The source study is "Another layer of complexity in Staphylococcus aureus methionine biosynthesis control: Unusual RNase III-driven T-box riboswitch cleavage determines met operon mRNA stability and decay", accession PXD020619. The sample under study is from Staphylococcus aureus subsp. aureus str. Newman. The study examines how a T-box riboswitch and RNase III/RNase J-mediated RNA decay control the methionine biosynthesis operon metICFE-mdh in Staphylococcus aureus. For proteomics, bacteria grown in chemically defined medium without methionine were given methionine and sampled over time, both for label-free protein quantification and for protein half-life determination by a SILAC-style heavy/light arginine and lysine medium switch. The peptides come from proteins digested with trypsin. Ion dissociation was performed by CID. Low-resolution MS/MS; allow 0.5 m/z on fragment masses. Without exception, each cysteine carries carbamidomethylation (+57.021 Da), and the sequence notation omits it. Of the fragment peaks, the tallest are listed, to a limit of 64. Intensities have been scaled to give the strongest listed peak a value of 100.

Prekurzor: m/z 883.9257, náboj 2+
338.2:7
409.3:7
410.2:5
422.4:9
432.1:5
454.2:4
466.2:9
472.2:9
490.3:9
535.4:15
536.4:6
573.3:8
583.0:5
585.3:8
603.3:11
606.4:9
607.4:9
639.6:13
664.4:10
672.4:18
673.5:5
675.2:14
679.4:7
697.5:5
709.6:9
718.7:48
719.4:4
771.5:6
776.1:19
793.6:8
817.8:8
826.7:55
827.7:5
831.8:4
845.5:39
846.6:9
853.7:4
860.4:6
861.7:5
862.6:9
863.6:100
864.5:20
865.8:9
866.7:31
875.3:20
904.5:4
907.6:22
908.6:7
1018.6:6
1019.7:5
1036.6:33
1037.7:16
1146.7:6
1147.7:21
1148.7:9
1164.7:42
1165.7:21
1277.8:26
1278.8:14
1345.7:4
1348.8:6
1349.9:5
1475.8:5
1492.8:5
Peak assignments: 422.4 = y3 +FKK; 535.4 = y4 +L; 664.4 = y5 +E; 793.6 = y6 +E; 907.6 = y7 +N; 1036.6 = y8 +E; 1164.7 = y9 +Q; 583.0 = y9^2; 1277.8 = y10 +L; 639.6 = y10^2; 1348.8 = y11 +A; 675.2 = y11^2; 718.7 = y12^2 +S; 776.1 = y13^2 +D; 826.7 = y14^2 +T; 490.3 = b5; 603.3 = b6 +L; 860.4 = b8 +QE; 1345.7 = b12; 1492.8 = b13 +F; 1018.6 = y8-H2O; 1146.7 = y9-H2O; 1147.7 = y9-NH3; 709.6 = y12-H2O^2; 472.2 = b5-H2O; 585.3 = b6-H2O; 1475.8 = b13-NH3; 875.3 = p-H2O^2; 536.4 = y4+i; 908.6 = y7+i; 1037.7 = y8+i; 1148.7 = y9-NH3+i; 1165.7 = y9+i; 1278.8 = y10+i; 1349.9 = y11+i
Putative peptide: DTDSALQENEELFKK
Chance of being right: 0.99
Modified residues: none | Mass error: -0.1 ppm | Explained intensity: 59% | Bond coverage: 13 of 14 | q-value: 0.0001 | Protein: Iron-sulfur cluster assembly SufBD family protein SAV0846 (SAV0846, Q99VF9) | Protein positions: 145-159 | Species: Staphylococcus aureus | Order not fixed by the main ion series: none